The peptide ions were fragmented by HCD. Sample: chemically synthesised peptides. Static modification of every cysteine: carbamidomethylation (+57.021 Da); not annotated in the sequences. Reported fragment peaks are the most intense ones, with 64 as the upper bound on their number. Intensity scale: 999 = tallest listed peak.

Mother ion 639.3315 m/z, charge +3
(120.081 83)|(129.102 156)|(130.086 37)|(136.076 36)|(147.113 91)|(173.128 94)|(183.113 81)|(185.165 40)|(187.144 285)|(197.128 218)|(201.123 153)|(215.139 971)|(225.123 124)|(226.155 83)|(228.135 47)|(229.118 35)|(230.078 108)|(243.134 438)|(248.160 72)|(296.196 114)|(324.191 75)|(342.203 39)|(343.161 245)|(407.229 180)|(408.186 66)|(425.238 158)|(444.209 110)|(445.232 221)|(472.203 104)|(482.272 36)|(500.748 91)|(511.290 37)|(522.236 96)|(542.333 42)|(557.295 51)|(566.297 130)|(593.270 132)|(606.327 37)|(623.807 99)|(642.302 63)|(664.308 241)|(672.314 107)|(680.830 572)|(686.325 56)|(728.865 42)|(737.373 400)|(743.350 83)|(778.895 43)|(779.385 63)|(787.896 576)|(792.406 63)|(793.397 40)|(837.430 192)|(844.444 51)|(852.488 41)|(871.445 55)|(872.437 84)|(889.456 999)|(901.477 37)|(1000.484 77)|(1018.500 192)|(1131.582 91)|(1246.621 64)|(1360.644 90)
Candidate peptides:
1. ELVTLNDLEPKAANCTK: 99%
Theoretical neutral mass: 1914.9721 Da; Precursor error: +0.3 ppm; Bond coverage: 14 of 16; Measured neutral mass: 1914.973 Da; Order taken from the database: E1-L2, N14-C15
Peak annotations:
(120.081 83) ?|(129.102 156) y1-H2O|(130.086 37) y1-NH3|(136.076 36) ?|(147.113 91) y1|(173.128 94) internal VT-CO|(183.113 81) internal VT-H2O|(185.165 40) ?|(187.144 285) ?|(197.128 218) ?|(201.123 153) internal VT|(215.139 971) a2|(225.123 124) b2-H2O|(226.155 83) internal PK|(228.135 47) internal LN|(229.118 35) internal DL|(230.078 108) internal ND|(243.134 438) b2|(248.160 72) y2|(296.196 114) ?|(324.191 75) b3-H2O|(342.203 39) b3|(343.161 245) internal LND|(407.229 180) ?|(408.186 66) ?|(425.238 158) b4-H2O|(444.209 110) internal TLND|(445.232 221) y8 2+|(472.203 104) internal NDLE|(482.272 36) internal PKAAN|(500.748 91) y9-H2O 2+|(511.290 37) ?|(522.236 96) y4|(542.333 42) ?|(557.295 51) y10-H2O 2+|(566.297 130) y10 2+|(593.270 132) y5|(606.327 37) ?|(623.807 99) y11 2+|(642.302 63) internal PKAANC|(664.308 241) y6|(672.314 107) y12-NH3 2+|(680.830 572) y12 2+|(686.325 56) ?|(728.865 42) y13-NH3 2+|(737.373 400) y13 2+|(743.350 83) ?|(778.895 43) y14-H2O 2+|(779.385 63) y14-NH3 2+|(787.896 576) y14 2+|(792.406 63) y7|(793.397 40) ?|(837.430 192) y15 2+|(844.444 51) ?|(852.488 41) ?|(871.445 55) y8-H2O|(872.437 84) y8-NH3|(889.456 999) y8|(901.477 37) ?|(1000.484 77) y9-H2O|(1018.500 192) y9|(1131.582 91) y10|(1246.621 64) y11|(1360.644 90) y12